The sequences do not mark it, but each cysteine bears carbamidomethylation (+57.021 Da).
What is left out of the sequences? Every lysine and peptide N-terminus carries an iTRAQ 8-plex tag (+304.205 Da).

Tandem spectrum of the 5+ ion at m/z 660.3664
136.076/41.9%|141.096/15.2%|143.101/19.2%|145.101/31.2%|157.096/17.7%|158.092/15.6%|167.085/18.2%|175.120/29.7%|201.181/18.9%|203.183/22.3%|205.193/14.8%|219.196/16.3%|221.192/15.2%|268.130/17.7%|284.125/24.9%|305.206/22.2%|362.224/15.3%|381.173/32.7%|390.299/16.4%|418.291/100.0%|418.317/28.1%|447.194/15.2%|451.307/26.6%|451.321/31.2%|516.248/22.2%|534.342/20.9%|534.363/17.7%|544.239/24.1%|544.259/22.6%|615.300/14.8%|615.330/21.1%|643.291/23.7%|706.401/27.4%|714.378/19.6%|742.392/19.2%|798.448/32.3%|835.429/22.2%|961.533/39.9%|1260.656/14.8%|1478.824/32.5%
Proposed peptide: LPPGEYVVVPSTFEPNKEGDFVLR - 0.90
Elemental formula: C139[13C]14H237N35[15N]2O43
Calculated mass: 3296.7906 Da
Error: +1.5 ppm
Intensity explained: 40%
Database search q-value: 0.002
Organism: Felis catus
Observed mass: 3296.796 Da
Order taken from the database: P2-Y6, V7-E14, P15-K17, G19-D20, F21-L23
Fragment annotation: 136.076 -> imm Y, 158.092 -> y1-NH3, 175.120 -> y1, 284.125 -> int(PGE), 390.299 -> a1, 418.291 -> b1, 534.342 -> y4, 544.239 -> int(PPGEY), 706.401 -> y6, 835.429 -> y7, 961.533 -> b6, 1478.824 -> y10

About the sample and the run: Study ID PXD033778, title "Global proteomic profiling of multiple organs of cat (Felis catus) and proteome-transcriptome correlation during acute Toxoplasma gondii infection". Sample from Felis catus. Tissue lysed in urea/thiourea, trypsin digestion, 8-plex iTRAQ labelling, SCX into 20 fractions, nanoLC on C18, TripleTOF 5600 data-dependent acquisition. Sample details: time: 7 days post-infection. The protease here was trypsin. These spectra were measured on TripleTOF 5600.